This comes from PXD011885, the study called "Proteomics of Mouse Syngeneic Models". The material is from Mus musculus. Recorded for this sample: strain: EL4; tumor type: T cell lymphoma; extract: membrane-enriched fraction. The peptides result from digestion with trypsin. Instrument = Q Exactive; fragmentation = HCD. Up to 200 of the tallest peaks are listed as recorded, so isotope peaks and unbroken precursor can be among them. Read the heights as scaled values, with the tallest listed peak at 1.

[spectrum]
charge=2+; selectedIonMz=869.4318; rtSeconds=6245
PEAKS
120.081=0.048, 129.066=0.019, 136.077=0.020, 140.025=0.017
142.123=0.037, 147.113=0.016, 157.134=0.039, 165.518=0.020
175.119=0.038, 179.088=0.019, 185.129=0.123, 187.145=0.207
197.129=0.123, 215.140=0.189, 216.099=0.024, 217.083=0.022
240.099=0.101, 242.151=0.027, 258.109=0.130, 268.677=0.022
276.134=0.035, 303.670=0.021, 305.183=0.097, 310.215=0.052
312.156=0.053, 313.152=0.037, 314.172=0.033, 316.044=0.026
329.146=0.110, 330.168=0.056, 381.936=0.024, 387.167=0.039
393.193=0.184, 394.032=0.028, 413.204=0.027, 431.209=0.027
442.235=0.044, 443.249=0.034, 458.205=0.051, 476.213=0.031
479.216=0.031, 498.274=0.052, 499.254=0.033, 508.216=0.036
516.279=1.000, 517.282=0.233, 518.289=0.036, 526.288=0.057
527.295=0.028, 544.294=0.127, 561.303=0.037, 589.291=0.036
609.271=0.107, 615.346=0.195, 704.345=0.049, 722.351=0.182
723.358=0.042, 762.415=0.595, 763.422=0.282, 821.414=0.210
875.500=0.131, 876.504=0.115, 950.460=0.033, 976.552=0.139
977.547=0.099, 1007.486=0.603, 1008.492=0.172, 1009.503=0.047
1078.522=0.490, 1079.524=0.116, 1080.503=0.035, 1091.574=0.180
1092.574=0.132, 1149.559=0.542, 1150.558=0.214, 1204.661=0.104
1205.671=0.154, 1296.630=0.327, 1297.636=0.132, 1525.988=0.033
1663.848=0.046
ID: LAEQFAAGEVLTDMSR
Estimated confidence: 0.99
Elemental formula: C74H120N20O26S
Calculated mass: 1736.8403 Da
Precursor mass error: +5.0 ppm
Explained intensity: 46%
Backbone bonds with an ion: 13 of 15
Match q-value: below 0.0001
Observed mass: 1736.849 Da
Order taken from the database: L1-A2, M14-S15
Labelled peaks: y9 1007.486; y11 1149.559; y10 1078.522; y12 1296.630; y11 13C 1150.558; y7 821.414; y3 393.193; y6 722.351; y9 13C 1008.492; y12 13C 1297.636; int(AGE) 258.109; b2 185.129; y10 13C 1079.524; int(AEQ) 329.146; y5 609.271; int(AGE-18) 240.099; int(LTD) 330.168; int(LTD-18) 312.156; y6-18 704.345; immonium F 120.081; y9 13C2 1009.503; b4 442.235; y6 13C 723.358; a2 157.134; y1 175.119; y4 508.216; int(EVLT) 443.249; y8 950.460; b3 314.172; int(AEQF) 476.213